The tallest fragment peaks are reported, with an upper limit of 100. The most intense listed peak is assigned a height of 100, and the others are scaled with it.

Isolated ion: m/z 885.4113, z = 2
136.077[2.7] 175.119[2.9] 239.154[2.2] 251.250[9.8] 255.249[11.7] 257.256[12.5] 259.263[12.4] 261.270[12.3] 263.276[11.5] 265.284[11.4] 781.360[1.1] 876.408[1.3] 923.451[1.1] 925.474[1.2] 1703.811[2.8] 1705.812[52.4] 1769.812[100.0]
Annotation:
| m/z | ion |
|---|---|
| 136.08 | immonium Y |
| 175.12 | y1+ |
| 781.36 | b4+ |
| 876.41 | precursor-H2O++ |
| 923.45 | b6+ |
| 1769.81 | precursor+ |
Call: [TMTpro]-EMTDAAM[Oxidation]FYTNR (probable)
Modified residues: a TMTpro tag on the N-terminus and oxidation on M7 | Elemental formula: C69[13C]7H117N17[15N]2O25S2 | Precursor error: -0.3 ppm | Intensity explained: 44% | Cleavages seen: 3 of 11 | Protein match: Adenylyl cyclase-associated protein (Cap1, G3HN88) | Protein positions: 155-166

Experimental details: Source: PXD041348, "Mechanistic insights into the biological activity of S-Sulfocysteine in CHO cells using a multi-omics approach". Organism: Cricetulus griseus. Experimental condition: run type: fraction series; strain: CHO-K1 GS; material: cells; extract: tryptic peptides, high pH reversed-phase fraction; fraction: fraction 2. Digestion protease: trypsin. Source instrument: timsTOF Pro.